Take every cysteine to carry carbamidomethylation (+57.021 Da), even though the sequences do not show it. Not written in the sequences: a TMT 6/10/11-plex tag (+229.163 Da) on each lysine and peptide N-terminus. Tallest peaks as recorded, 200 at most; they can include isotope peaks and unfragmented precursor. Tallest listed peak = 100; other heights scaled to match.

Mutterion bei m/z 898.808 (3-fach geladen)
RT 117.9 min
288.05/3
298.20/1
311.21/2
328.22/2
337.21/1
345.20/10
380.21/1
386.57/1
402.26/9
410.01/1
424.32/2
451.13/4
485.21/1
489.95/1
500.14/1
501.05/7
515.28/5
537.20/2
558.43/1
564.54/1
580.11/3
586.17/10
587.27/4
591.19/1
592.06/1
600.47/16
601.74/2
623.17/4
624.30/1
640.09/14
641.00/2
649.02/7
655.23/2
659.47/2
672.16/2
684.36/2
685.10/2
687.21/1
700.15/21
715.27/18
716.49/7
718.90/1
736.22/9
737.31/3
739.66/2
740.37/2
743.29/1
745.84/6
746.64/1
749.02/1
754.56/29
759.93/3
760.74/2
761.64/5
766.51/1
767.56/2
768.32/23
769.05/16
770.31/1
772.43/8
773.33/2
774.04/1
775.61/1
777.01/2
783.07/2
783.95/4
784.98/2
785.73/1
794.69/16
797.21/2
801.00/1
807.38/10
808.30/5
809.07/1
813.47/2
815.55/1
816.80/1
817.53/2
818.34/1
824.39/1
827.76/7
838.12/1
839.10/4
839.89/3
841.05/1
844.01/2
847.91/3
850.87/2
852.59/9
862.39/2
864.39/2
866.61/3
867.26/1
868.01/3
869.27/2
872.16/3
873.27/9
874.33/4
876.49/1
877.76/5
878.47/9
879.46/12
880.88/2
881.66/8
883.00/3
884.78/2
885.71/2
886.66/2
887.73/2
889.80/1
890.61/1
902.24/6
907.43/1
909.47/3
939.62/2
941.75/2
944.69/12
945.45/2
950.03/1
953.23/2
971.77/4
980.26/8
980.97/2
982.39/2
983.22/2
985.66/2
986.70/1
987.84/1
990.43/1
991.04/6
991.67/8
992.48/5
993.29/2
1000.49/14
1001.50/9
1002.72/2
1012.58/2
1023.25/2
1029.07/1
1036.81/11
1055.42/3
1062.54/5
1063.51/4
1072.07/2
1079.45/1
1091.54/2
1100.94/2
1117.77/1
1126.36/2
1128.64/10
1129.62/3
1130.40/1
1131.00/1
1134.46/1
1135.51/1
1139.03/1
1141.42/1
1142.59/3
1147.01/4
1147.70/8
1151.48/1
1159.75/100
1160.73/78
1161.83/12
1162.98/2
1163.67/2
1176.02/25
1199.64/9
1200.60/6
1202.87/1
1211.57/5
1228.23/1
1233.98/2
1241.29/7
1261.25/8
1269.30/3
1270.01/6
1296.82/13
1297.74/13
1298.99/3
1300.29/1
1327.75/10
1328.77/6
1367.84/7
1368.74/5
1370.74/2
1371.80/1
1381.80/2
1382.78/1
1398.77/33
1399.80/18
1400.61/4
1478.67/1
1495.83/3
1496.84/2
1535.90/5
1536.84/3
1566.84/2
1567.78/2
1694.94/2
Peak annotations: 345.20 [y3] | 402.26 [b2] | 515.28 [b3] | 586.17 [b4] | 587.27 [b4 13C] | 600.47 [b10 2+] | 640.09 [y12-H2O 2+] | 649.02 [y12 2+] | 700.15 [b12 2+] | 715.27 [b5] | 736.22 [y6] | 737.31 [y6 13C] | 754.56 [b6-H2O] | 768.32 [b13 2+] | 772.43 [b6] | 773.33 [b6 13C] | 783.95 [y15 2+] | 807.38 [y7] | 808.30 [y7 13C] | 852.59 [b15 2+] | 878.47 [y8] | 944.69 [b17 2+] | 980.26 [b18 2+] | 991.67 [y9] | 992.48 [y9 13C] | 1000.49 [b8] | 1001.50 [b8 13C] | 1036.81 [b19 2+] | 1062.54 [y10] | 1063.51 [y10 13C] | 1128.64 [b9] | 1129.62 [b9 13C] | 1159.75 [y11] | 1160.73 [y11 13C] | 1176.02 [b21 2+] | 1199.64 [b10] | 1200.60 [b10 13C] | 1296.82 [y12] | 1297.74 [y12 13C] | 1327.75 [b11] | 1328.77 [b11 13C] | 1367.84 [y13] | 1368.74 [y13 13C] | 1398.77 [b12] | 1399.80 [b12 13C] | 1495.83 [y14] | 1496.84 [y14 13C] | 1535.90 [b13] | 1536.84 [b13 13C] | 1566.84 [y15] | 1567.78 [y15 13C]
Peptide call: GDLAEGEVQAQAHPALAAIYDAVR
Posterior probability: 99%
Bonds covered: 18 of 23 | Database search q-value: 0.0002 | Protein's organism: Paratrimastix pyriformis | Neutral mass: 2693.402 Da | Order not shown by the fragments: G1-D2, E7-V8, Y20-D21, A22-R24

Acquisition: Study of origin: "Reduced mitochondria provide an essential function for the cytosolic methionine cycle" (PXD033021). organism=Paratrimastix pyriformis. Sample details: material: cells; tmt channels: differential centrifugation subcellular fractions (LOPIT). Cleavage enzyme: trypsin. Spectra from Orbitrap Fusion, fragmentation method CID. Fragment tolerance: 0.5 m/z.